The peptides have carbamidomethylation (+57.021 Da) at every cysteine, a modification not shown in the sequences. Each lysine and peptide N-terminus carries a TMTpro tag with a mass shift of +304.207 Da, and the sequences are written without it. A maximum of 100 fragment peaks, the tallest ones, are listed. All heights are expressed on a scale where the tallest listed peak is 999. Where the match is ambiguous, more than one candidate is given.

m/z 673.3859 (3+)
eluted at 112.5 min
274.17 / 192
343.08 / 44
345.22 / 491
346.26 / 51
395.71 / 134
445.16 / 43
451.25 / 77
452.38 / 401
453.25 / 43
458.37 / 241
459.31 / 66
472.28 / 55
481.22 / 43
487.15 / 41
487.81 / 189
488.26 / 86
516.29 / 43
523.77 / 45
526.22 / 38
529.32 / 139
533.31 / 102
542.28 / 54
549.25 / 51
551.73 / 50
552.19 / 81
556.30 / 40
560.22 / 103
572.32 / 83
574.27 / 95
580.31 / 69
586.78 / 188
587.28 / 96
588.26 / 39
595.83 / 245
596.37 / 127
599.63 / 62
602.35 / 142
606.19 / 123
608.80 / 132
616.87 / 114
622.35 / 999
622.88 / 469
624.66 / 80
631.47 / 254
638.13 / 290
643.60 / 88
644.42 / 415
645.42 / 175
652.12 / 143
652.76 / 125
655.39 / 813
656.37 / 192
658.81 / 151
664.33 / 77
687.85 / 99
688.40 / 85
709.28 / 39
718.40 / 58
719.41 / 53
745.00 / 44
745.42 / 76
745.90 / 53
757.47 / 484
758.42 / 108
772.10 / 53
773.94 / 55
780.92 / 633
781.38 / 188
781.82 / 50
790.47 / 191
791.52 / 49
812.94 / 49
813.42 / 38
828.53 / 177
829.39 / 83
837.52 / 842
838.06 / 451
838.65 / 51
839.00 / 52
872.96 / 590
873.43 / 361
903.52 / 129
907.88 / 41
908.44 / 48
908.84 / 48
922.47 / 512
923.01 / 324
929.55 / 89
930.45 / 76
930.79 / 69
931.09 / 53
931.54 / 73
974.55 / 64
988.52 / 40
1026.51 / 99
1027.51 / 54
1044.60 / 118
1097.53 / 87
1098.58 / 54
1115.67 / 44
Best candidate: ATLEAIADTALDALAVR, 99%
PTMs: only the fixed ones
Formula: C82[13C]7H153N21[15N]2O29
Calculated monoisotopic mass: 2017.1380 Da
Mass error: -1.1 ppm
Matched intensity: 48%
Order not fixed by the main ion series: A1-A5
Peaks accounted for: 274.17 [y2+] | 345.22 [y3+] | 458.37 [y4+] | 529.32 [y5+] | 572.32 [b3-H2O+] | 595.83 [b9++] | 622.35 [b10-H2O++] | 631.47 [b10++] | 644.42 [y6+] | 645.42 [y6+ 13C] | 687.85 [b11++] | 745.42 [b12++] | 757.47 [y7+] | 758.42 [y7+ 13C] | 780.92 [b13++] | 790.47 [b5+] | 791.52 [b5+ 13C] | 828.53 [y8+] | 829.39 [y8+ 13C] | 837.52 [b14++] | 872.96 [b15++] | 903.52 [b6+] | 922.47 [b16++] | 929.55 [y9+] | 974.55 [b7+] | 1044.60 [y10+] | 1115.67 [y11+]

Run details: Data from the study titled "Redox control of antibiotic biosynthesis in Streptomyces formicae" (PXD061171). Biological source: Streptomyces formicae. The sample was digested using trypsin. Instrument and fragmentation method: Orbitrap Eclipse, CID. MS2 resolution: low (0.5 m/z tolerance).